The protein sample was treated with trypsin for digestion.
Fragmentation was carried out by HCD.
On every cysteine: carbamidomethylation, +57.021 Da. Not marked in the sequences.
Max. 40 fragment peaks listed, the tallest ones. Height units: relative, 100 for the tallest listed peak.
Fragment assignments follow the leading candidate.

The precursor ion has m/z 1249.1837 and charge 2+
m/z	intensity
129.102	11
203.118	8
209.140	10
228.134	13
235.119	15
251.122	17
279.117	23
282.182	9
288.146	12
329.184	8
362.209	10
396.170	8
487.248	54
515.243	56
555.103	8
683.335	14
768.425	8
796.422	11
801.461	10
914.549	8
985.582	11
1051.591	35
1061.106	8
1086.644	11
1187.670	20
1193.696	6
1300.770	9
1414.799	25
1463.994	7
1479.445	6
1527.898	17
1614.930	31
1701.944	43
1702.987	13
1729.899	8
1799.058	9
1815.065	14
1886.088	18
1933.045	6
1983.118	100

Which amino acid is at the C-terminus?
Arginine [R].

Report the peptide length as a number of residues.
24 residues long.

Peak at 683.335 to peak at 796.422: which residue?
Subtraction gives 113.087, which matches the residue mass of leucine or isoleucine (L/I) (113.084).

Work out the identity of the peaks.
801.461 y8 | 914.549 y9 | 985.582 y10 | 1086.644 y11 | 1187.670 y12 | 1300.770 y13 | 1414.799 y14 | 1527.898 y15 | 1614.930 y16 | 1701.944 y17 | 1815.065 y18 | 1886.088 y19 | 1983.118 y20 | 279.117 b2 | 515.243 b4 | 683.335 b6 | 796.422 b7 | 1051.591 y21-H2O^2+ | 251.122 a2 | 487.248 a4 | 768.425 a7 | 228.134 IN internal | 235.119 HP internal | 282.182 PAI internal | 329.184 NLT internal

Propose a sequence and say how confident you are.
  FMVHPAISSINLTTALGSLANIAR [0.99]

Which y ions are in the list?
y8, y9, y10, y11, y12, y13, y14, y15, y16, y17, y18, y19 and y20.